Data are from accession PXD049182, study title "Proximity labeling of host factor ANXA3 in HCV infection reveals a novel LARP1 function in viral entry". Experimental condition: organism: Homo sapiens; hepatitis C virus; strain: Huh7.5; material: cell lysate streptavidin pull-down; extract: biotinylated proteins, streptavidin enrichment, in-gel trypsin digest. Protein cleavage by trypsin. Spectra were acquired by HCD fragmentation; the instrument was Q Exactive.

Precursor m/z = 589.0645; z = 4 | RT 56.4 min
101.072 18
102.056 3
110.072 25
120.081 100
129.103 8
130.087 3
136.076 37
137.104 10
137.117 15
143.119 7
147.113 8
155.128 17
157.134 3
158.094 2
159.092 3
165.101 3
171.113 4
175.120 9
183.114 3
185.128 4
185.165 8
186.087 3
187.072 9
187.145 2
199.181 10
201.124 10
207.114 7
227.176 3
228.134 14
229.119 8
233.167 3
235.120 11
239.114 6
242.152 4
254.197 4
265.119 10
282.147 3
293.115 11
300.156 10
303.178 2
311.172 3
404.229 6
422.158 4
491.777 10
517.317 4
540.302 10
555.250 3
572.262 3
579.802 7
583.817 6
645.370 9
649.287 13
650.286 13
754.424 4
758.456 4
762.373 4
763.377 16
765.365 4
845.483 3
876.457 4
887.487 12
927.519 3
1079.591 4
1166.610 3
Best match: LDNASAFQGAVISPHYDSLLVK[+8.0142]
Match confidence: highly likely
Elemental formula: C100[13C]6H165N25[15N]2O33
Mass error: +3.6 ppm
Cleavages seen: 8 of 21
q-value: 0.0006
Neutral mass: 2352.229 Da
Order taken from the database: L1-D2, N3-A6, F7-I12, Y16-L20
Marked peaks: 101.072 (immonium Q) | 110.072 (immonium H) | 120.081 (immonium F) | 136.076 (immonium Y) | 137.117 (y1-H2O+) | 143.119 (internal AV-CO) | 155.128 (y1+) | 158.094 (internal NA-CO) | 171.113 (internal AV) | 186.087 (internal NA) | 199.181 (internal LL-CO) | 201.124 (a2+) | 227.176 (internal LL) | 228.134 (internal GAV) | 229.119 (b2+) | 235.120 (internal PH) | 254.197 (y2+) | 491.777 (y8++) | 540.302 (y9++) | 555.250 (b6-NH3+) | 572.262 (b6+) | 583.817 (y10++) | 845.483 (y7+) | 1079.591 (y9+) | 1166.610 (y10+)